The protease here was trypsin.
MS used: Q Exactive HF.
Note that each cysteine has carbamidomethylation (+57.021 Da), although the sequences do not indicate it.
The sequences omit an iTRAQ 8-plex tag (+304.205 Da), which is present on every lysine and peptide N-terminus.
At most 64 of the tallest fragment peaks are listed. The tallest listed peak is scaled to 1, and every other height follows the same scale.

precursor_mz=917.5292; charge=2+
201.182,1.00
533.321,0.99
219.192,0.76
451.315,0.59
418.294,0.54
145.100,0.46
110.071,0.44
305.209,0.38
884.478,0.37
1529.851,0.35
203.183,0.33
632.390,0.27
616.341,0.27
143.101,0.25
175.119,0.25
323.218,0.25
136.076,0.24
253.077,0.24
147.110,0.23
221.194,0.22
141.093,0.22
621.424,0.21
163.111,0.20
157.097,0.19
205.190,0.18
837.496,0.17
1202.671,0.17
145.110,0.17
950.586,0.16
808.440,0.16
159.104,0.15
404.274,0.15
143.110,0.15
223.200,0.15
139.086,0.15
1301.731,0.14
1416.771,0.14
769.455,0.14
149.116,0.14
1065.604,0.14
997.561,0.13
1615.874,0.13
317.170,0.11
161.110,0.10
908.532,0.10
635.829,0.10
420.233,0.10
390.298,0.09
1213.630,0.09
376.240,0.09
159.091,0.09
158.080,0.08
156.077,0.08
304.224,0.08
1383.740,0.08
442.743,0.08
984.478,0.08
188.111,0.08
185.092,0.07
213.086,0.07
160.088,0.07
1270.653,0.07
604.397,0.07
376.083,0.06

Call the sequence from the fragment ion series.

The precursor, m/z 917.5292 with charge state 2+, has neutral mass 1833.044 Da.

y series, reading in from the C-terminus, initial value water plus a proton (19.018):
y1 451.315: +432.297 = K(+304.21)
y3 621.424: +170.109 = possibly A + V, or G + L/I (order not shown)
y5 837.496: +216.072 = possibly D + T, or E + S (order not shown)
y6 950.586: +113.090 = L/I
y7 1065.604: +115.018 = D
y8 1202.671: +137.067 = H
y9 1301.731: +99.060 = V
y10 1416.771: +115.040 = D
From the last y ion to the whole peptide (MH+): 417.28 = L/I with the terminal +304.21

Beginning at a proton (1.007), read the b ions from the N-terminus:
b1 418.294: +417.287 = L/I with the terminal +304.21
b2 533.321: +115.027 = D
b3 632.390: +99.069 = V
b4 769.455: +137.065 = H
b5 884.478: +115.023 = D
b6 997.561: +113.083 = L/I
b8 1213.630: +216.069 = possibly D + T, or E + S (order not shown)
b9 1270.653: +57.023 = G
b10 1383.740: +113.087 = L/I
Delta (MH+ - H2O - last b): 432.30 = K(+304.21)

What the steps support is LDVHDL[216.069 Da]GLK; they leave the rest open. L = Leu or Ile.

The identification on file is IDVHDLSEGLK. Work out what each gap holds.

SE weighs 216.075, for the gap of 216.069.
The whole peptide comes to 1833.046 Da, against 1833.044 measured.

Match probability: 99%
Peak identities: 533.321 -> b2; 451.315 -> y1; 418.294 -> b1; 110.071 -> imm H; 305.209 -> intact tag; 884.478 -> b5; 632.390 -> b3; 621.424 -> y3; 837.496 -> y5; 1202.671 -> y8; 950.586 -> y6; 1301.731 -> y9; 1416.771 -> y10; 769.455 -> b4; 1065.604 -> y7; 997.561 -> b6; 908.532 -> precursor-18^2; 635.829 -> b9^2; 390.298 -> a1; 1213.630 -> b8; 1383.740 -> b10; 442.743 -> b5^2; 1270.653 -> b9; 604.397 -> a3